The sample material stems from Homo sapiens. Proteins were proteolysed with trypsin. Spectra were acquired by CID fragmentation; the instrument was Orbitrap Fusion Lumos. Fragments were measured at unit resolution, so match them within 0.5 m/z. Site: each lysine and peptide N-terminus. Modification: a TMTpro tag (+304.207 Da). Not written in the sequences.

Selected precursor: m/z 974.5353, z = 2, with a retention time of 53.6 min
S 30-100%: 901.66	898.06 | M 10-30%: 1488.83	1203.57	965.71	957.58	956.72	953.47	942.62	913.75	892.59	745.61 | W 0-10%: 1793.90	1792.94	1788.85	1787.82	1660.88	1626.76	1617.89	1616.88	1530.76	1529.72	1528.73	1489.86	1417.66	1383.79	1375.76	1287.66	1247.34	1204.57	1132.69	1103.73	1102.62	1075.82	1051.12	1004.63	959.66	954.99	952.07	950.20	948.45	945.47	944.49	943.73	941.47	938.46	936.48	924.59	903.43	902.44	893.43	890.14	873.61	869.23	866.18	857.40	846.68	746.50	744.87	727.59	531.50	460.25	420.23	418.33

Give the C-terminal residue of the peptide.
Q, that is, glutamine.

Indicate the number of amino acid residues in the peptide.
Residues: 15.

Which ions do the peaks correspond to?
mz,ion
460.25,y(4)
944.49,y(8)
1102.62,y(10) +GT
1203.57,y(11) +T
1417.66,y(13) +TI
1530.76,y(14) +I
418.33,b(1) +I
531.50,b(2) +I
745.61,b(4) +TI
846.68,b(5) +T
1004.63,b(7) +GT
1132.69,b(8) +Q
1375.76,b(10) +DQ
1488.83,b(11) +I
1616.88,b(12) +Q
727.59,b(4)-H2O
965.71,p-H2O++
746.50,b(4) isotope
1103.73,y(10) isotope
1204.57,y(11) isotope
1489.86,b(11) isotope
1617.89,b(12) isotope

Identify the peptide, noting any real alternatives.
IITITGTQDQIQNAQ
How sure: 99%
Other possibilities: none found

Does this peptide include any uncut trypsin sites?
It has none.

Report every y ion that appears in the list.
y4, y8, y10, y11, y13 and y14.

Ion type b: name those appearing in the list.
b1, b2, b4, b5, b7, b8, b10, b11 and b12.